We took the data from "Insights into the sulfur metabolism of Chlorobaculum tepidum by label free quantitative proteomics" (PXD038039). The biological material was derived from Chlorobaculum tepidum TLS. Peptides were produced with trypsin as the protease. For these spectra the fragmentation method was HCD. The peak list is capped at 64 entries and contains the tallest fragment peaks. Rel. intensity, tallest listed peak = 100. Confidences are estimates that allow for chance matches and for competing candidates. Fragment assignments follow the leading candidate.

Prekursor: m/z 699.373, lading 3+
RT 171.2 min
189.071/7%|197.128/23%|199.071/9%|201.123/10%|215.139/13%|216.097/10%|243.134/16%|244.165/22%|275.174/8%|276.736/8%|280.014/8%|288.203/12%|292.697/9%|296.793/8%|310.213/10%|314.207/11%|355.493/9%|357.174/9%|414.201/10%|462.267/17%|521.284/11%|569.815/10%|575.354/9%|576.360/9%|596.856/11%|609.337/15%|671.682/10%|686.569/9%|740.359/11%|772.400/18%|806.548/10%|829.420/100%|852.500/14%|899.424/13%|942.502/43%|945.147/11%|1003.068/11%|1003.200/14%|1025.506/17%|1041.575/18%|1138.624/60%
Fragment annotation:
197.128 → internal PV
201.123 → internal SL
215.139 → a(2)
216.097 → internal NT
243.134 → b(2)
310.213 → internal LPV
357.174 → b(3)
462.267 → y(4)
521.284 → y(9)(2+)
569.815 → y(10)(2+)
609.337 → y(5)
740.359 → b(8)-H2O
772.400 → y(6)
829.420 → y(7)
942.502 → y(8)
1041.575 → y(9)
1138.624 → y(10)
Shortlist:
1. IENTATGASLPVLGYFSLSR (very likely, 90%)
Calculated mass: 2095.0950 Da
Protein: SbsA Ig-like domain-containing protein (CT2013, Q8KAY5)
Location: 278-297
Neutral mass: 2095.097 Da
Order not fixed by the main ion series: I1-E2, T4-L10, S17-R20